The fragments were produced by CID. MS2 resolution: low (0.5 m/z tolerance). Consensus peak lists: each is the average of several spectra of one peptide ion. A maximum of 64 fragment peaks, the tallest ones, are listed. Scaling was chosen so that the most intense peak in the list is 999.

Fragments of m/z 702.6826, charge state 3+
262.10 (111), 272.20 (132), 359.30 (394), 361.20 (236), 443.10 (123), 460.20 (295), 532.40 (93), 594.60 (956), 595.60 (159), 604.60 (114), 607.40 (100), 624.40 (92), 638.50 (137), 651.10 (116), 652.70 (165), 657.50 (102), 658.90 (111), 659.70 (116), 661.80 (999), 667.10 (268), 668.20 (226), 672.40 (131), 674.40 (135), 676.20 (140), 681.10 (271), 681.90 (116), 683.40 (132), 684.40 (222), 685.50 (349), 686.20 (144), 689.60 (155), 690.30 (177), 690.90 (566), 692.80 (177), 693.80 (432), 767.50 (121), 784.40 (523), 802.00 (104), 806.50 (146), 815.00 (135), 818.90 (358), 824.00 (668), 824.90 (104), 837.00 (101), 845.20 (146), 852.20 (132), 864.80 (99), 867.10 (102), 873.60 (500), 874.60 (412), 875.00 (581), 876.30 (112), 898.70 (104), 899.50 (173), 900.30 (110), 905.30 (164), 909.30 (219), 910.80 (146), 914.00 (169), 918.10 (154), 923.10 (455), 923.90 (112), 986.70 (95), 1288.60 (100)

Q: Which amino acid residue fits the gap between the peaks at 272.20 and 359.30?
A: Gap 87.10: serine (S), residue mass 87.03.

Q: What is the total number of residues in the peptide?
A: The peptide has 18 residues.

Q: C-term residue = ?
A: R (arginine).

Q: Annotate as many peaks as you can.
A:
ion	m/z
y10^2	661.80
y14^2 or b14^2	824.00
b8	784.40
y15^2	873.60
y16^2	923.10
y3	359.30
b7	685.50
y4 or b4	460.20
b3	361.20
y7	899.50
b16^2	918.10
b12^2	686.20
b14-18^2 or y14-18^2	815.00
y2	272.20
b11^2 or y9-18^2	604.60
b2	262.10
y5	607.40

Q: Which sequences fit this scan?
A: NFVVPGAVPYYYEFTSPR [0.99]